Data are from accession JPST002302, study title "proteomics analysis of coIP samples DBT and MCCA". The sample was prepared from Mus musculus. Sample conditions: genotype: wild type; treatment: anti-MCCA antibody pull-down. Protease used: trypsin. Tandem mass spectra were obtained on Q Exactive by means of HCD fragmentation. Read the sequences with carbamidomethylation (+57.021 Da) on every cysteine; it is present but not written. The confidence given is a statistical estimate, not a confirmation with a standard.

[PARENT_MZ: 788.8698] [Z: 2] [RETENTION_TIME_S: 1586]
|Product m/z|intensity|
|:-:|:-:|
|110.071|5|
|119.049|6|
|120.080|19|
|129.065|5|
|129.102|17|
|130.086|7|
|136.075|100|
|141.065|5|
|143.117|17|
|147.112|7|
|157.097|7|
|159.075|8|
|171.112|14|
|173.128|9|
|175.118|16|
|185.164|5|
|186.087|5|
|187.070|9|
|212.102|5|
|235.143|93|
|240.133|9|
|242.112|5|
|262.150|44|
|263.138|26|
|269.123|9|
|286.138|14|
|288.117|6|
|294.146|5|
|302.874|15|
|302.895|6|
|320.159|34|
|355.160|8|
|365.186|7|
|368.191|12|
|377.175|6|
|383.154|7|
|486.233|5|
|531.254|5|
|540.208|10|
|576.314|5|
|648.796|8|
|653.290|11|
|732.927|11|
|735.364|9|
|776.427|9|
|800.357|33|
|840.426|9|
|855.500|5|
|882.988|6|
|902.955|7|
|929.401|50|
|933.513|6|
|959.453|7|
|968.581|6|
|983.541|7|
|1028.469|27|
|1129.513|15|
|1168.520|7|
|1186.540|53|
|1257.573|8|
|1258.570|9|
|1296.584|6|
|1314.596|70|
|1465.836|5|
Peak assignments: 175.118 -> y1, 262.150 -> y2, 377.175 -> y3, 540.208 -> y4, 653.290 -> y5, 800.357 -> y6, 929.401 -> y7, 1028.469 -> y8, 1129.513 -> y9, 1186.540 -> y10, 1257.573 -> y11, 1314.596 -> y12, 263.138 -> b2, 320.159 -> b3, 1168.520 -> y10-H2O, 1296.584 -> y12-H2O, 648.796 -> y12-H2O 2+, 531.254 -> b6-H2O, 235.143 -> a2, 129.065 -> int. GA, 129.102 -> int. VG-CO, 141.065 -> int. GT-H2O, 157.097 -> int. VG, 159.075 -> int. GT, 186.087 -> int. GAG, 120.080 -> imm(F), 136.075 -> imm(Y), 1258.570 -> y11 M+1
Proposed peptide: YVGAGTVEFIM[Dioxidation]DSR
ID confidence: 90%
Modified residues: dioxidation on M11
Mass error: +0.7 ppm
Explained intensity: 71%
Bonds covered: 12 of 13
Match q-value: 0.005
Order not shown by the fragments: Y1-V2